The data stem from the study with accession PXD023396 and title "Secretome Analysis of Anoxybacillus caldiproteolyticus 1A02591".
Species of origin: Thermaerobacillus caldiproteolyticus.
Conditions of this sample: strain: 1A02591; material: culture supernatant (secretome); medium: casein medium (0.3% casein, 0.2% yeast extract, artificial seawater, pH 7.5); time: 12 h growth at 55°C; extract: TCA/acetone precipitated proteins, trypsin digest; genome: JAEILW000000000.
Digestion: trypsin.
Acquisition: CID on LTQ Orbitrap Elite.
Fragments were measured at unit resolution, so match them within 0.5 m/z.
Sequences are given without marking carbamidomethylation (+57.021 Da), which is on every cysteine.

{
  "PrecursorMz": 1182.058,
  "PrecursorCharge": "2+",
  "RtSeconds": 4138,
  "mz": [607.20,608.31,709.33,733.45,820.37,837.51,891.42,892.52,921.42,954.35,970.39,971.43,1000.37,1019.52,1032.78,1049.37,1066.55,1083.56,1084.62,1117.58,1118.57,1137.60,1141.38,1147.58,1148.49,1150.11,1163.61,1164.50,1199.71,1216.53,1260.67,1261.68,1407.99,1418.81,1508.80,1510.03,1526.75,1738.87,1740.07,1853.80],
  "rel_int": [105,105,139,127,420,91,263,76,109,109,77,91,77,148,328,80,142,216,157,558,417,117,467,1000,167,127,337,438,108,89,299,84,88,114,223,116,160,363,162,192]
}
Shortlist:
* QGNPLDTETM(+15.99)IGAQASSEQLEK 0.99
PTMs: oxidation on M10
Calculated monoisotopic mass: 2362.0958 Da
Bond coverage: 10 of 21
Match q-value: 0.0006
Measured neutral mass: 2362.101 Da
Order not shown by the fragments: Q1-N3, P4-L5, T7-E8, T9-M10, G12-A13, S17-K22
Ion assignments: {"b(6)-H2O": 607.20, "b(6)-NH3": 608.31, "b(7)-NH3": 709.33, "y(6)": 733.45, "y(7)": 820.37, "b(8)-H2O": 837.51, "y(8)": 891.42, "y(8) 13C": 892.52, "y(9)": 1019.52, "y(19)++": 1032.78, "y(11)": 1147.58, "y(11) 13C": 1148.49, "b(11)": 1216.53, "y(12)": 1260.67, "y(12) 13C": 1261.68, "y(14)": 1508.80, "b(15)-NH3": 1526.75, "y(16)": 1738.87, "y(16) 13C": 1740.07, "y(17)": 1853.80}